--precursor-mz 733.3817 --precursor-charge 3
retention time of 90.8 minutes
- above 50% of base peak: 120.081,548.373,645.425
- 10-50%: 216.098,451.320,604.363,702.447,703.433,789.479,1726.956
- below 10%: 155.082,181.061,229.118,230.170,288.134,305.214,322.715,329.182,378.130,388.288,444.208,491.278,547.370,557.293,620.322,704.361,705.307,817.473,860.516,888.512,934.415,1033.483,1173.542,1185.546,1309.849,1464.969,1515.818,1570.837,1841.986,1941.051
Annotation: 451.32 (y1), 548.37 (y2), 645.43 (y3), 702.45 (y4), 789.48 (y5), 860.52 (y6), 216.10 (b2), 329.18 (b3), 444.21 (b4), 557.29 (b5), 704.36 (b6), 934.42 (b8), 1033.48 (b9), 1173.54 (b11-18), 155.08 (int GP), 229.12 (int LD), 378.13 (int FDD), 120.08 (Imm-F), 305.21 (whole tag)
What it could be:
1. SQLDLFDDVGTFASGPPK[TMTpro]	99%
Monoisotopic mass: 2197.1228 Da
Precursor mass error: +0.2 ppm
Backbone bonds with an ion: 13 of 17
Observed mass: 2197.123 Da
Order taken from the database: S1-Q2, G10-F12

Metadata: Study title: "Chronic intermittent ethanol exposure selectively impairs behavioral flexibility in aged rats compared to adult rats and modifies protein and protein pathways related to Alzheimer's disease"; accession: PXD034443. Source species: Rattus norvegicus. The protein sample was treated with trypsin for digestion. Spectra from Q Exactive HF.